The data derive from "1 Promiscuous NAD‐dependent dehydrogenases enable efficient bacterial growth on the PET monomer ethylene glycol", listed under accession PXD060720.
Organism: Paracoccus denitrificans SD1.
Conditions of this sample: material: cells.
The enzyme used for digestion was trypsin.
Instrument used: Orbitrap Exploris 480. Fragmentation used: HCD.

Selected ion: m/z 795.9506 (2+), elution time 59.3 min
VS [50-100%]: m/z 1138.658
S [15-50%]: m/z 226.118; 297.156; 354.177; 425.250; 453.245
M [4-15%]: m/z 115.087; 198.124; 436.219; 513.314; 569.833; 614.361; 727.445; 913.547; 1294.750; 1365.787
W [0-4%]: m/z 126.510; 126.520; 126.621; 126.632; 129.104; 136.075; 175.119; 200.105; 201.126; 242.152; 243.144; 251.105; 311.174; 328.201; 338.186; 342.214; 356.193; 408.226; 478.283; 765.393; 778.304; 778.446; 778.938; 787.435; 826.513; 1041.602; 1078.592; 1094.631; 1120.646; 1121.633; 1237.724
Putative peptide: PQAGVPQSVLTPLQR
Confidence: 0.99
Modifications: none | Calculated monoisotopic mass: 1589.8889 Da | Backbone bonds with an ion: 11 of 14 | Source protein: Phenylalanine--tRNA ligase beta subunit (pheT, A1B4B0) | Location: 481-495 | Protein's organism: Paracoccus denitrificans | Order not shown by the fragments: P1-Q2, P12-Q14
Peak annotations: y1 175.119; a2 198.124; b2 226.118; internal LQ 242.152; b3 297.156; b4 354.177; internal QAGV 356.193; a5 425.250; b5-NH3 436.219; b5 453.245; y4 513.314; y10++ 569.833; y5 614.361; y6 727.445; b8 765.393; p-NH3++ 787.435; y7 826.513; y8 913.547; y9 1041.602; b11 1078.592; y10-H2O 1120.646; y10-NH3 1121.633; y10 1138.658; y11 1237.724; y12 1294.750; y13 1365.787